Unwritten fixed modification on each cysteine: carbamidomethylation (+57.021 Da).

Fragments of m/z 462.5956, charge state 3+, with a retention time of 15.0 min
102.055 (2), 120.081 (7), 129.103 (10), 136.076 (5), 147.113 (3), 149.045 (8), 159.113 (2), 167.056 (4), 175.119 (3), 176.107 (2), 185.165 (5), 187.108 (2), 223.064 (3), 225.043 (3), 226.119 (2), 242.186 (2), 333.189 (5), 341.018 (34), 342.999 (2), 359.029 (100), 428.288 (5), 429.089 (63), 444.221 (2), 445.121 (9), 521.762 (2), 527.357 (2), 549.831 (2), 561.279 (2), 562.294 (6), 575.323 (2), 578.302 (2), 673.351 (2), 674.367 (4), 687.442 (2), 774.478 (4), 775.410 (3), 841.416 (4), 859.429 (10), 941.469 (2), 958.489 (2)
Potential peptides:
1. VSLKVPAETQTGR	fairly high
Mods: none
Molecular formula: C59H104N18O20
Theoretical neutral mass: 1384.7674 Da
Explained intensity: 14%
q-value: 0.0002
Residues whose order the peaks leave open: V1-S2, L3-K4, P6-E8, T9-Q10, T11-G12
Matched peaks: 175.119 = y1; 333.189 = y3; 562.294 = y5; 859.429 = y8; 958.489 = y9; 187.108 = b2; 428.288 = b4; 527.357 = b5; 444.221 = y4-NH3; 841.416 = y8-H2O; 941.469 = y9-NH3; 159.113 = a2; 102.055 = E immonium

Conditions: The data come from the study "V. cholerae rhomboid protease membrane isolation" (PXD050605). The analysed material came from Vibrio cholerae O1 biovar El Tor str. N16961. Recorded for this sample: strain: N16961; material: membrane fraction; fraction: gel band 10. The protease used was trypsin. Instrument used: Orbitrap Fusion Lumos.